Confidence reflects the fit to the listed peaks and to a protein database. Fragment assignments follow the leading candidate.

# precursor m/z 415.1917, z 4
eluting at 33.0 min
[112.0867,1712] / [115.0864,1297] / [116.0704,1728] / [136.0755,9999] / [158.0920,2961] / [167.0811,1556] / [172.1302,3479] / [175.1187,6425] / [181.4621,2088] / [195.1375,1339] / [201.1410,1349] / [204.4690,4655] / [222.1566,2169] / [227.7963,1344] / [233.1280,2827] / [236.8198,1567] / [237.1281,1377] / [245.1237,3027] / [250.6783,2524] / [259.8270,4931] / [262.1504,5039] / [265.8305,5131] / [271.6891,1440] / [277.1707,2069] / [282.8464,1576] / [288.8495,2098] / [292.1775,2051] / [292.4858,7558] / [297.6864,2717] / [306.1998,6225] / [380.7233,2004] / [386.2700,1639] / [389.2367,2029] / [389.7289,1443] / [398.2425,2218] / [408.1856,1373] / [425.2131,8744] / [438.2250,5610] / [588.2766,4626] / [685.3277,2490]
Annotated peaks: 175.1187: y1 | 262.1504: y2 | 425.2131: y3 | 588.2766: y4 | 685.3277: y5 | 386.2700: b1 | 271.6891: b2++ | 181.4621: b2+++ | 237.1281: b3+++ | 158.0920: y1-NH3 | 245.1237: y2-NH3 | 408.1856: y3-NH3 | 306.1998: b3-H3PO4++ | 438.2250: b5-H3PO4++ | 112.0867: R-NH3 immonium | 136.0755: Y immonium
Proposed sequence: [+229.1629]-RRS[+79.9663]PS[+79.9663]PYYSR
Assignment confidence: very strong
Alternatives: none close
Monoisotopic mass: 1656.7378 Da
Precursor neutral mass: 1656.738 Da

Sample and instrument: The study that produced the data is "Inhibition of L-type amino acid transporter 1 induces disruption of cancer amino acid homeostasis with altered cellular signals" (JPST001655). The sample derives from Homo sapiens. Tryptic phosphopeptides enriched by Fe(III)-IMAC, TMT 10-plex labeled, mixed, high pH C18 fractionated; nano LC-MS/MS on Q Exactive, MS2-based TMT quantitation. Sample details: material: biliary tract cancer cells; strain: KKU-100; time: 30 min; extract: Fe(III)-IMAC phosphopeptide enrichment. The enzyme used for digestion was trypsin. The instrument in this experiment was Q Exactive.